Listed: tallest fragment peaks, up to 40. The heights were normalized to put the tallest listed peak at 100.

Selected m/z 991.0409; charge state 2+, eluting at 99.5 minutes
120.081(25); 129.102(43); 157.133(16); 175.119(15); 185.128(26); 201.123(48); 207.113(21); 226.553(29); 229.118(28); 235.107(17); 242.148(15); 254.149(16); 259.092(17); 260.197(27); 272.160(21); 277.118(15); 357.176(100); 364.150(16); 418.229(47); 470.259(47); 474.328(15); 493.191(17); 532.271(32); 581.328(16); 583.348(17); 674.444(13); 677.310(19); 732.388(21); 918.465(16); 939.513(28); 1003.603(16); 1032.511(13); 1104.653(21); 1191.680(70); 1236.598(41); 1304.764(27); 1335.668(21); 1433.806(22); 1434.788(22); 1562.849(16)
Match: LASFEEISTSIESLTLKL [0.99]
Mods: none
Elemental formula: C89H149N19O31
Error: +0.3 ppm
Matched intensity: 36%
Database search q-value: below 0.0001
Protein: Uncharacterized protein (Ferpe_1916, H9UEM2)
Residues: 166-183
Taxon: Fervidobacterium pennivorans
Peptide ends: one end was not made by the enzyme
Order taken from the database: L1-A2, S10-E12, S13-L14, T15-L16, K17-L18
Fragment ions:
mz,ion
120.081,immonium F
157.133,a2
185.128,b2
254.149,b3-H2O
260.197,y2
272.160,b3
364.150,int. SFE
474.328,y4
493.191,int. SFEE
674.444,y6
677.310,b6
1003.603,y9
1104.653,y10
1191.680,y11
1304.764,y12
1433.806,y13
1562.849,y14

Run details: The sample was taken from Fervidobacterium pennivorans DSM 9078. Sample conditions: strain: DSM 9078; genome: CP003260. Proteins were subjected to digestion with trypsin. These spectra were measured on Orbitrap Exploris 480.